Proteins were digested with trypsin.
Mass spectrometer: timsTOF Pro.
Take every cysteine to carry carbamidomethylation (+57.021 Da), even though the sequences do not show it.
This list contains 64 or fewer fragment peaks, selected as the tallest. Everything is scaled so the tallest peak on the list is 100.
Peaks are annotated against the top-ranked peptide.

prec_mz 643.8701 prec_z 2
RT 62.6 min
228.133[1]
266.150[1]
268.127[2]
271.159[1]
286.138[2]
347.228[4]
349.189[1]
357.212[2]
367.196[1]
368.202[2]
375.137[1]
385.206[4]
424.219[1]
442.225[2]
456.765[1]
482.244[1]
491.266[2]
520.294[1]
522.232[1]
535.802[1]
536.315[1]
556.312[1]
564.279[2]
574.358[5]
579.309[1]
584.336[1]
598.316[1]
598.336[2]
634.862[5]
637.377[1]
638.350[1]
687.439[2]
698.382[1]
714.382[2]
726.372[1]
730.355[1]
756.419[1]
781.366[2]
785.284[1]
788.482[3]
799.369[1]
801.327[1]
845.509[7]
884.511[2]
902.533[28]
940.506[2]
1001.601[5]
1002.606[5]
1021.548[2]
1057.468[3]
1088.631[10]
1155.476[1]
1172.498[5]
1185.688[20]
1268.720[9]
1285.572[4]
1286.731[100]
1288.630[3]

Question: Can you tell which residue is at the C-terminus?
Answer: K = lysine.

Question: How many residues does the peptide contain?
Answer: A total of 13 residues.

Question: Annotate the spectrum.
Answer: 347.228 -> y3, 574.358 -> y5, 687.439 -> y6, 788.482 -> y7, 845.509 -> y8, 902.533 -> y9, 1001.601 -> y10, 1088.631 -> y11, 1185.688 -> y12, 286.138 -> b3, 385.206 -> b4, 442.225 -> b5, 940.506 -> b10, 884.511 -> y9-18, 536.315 -> y11-17^2, 584.336 -> y12-18^2, 268.127 -> b3-18, 367.196 -> b4-18, 424.219 -> b5-18, 1021.548 -> b11-18, 357.212 -> a4, 634.862 -> p-18^2, 1286.731 -> p, 1002.606 -> y10 iso1

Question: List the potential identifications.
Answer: TPSVGGTINIVTK (high)

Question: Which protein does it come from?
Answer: TonB-dependent receptor (BKM63_04855, A0A1J7BY14), residues 224 to 236 (not unique: other genes encoding it, 1).